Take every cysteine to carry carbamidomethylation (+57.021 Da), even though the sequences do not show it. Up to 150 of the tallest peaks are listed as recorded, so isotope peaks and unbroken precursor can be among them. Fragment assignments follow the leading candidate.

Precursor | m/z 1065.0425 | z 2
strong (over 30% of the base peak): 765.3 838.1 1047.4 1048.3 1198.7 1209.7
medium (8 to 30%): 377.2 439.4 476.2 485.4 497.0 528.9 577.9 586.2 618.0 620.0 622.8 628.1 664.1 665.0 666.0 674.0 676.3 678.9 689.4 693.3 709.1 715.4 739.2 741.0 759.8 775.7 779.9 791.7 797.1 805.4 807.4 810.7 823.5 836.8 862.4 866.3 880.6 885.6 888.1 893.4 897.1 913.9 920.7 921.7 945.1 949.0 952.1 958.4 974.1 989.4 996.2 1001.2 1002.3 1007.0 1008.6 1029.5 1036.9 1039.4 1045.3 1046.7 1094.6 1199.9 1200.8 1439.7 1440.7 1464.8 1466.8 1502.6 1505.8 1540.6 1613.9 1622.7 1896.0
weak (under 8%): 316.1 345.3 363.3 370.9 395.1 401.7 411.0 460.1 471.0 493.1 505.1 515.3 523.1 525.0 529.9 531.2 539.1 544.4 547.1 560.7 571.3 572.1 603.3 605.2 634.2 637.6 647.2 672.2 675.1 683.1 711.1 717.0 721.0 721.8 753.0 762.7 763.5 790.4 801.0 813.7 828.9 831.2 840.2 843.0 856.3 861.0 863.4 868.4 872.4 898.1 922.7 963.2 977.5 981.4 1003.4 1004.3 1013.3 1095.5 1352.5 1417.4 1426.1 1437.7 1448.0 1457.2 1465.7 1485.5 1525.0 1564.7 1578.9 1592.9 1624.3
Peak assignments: {"345.3": "y3-H2O", "363.3": "y3", "377.2": "b4-H2O", "476.2": "y4", "676.3": "y6 or b7-NH3", "693.3": "b7", "790.4": "b8-NH3", "807.4": "b8", "920.7": "b9", "921.7": "y9", "922.7": "y9 M+1", "1094.6": "b11", "1095.5": "b11 M+1", "1209.7": "y12", "1564.7": "y15", "1896.0": "b19"}
Hits:
1. PPAEIGQNISSNSSASILESK, fair

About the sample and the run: The sample analysed here came from Homo sapiens. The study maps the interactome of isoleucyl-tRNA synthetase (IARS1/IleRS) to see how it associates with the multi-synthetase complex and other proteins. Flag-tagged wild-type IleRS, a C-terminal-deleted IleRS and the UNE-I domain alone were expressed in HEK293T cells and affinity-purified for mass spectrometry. Experimental condition: strain: HEK293T; material: cells; extract: anti-Flag affinity purification eluate, in-gel tryptic digest. Cleaved with trypsin. Spectra were recorded on Orbitrap Fusion Lumos using CID fragmentation. Fragments were measured at unit resolution, so match them within 0.5 m/z.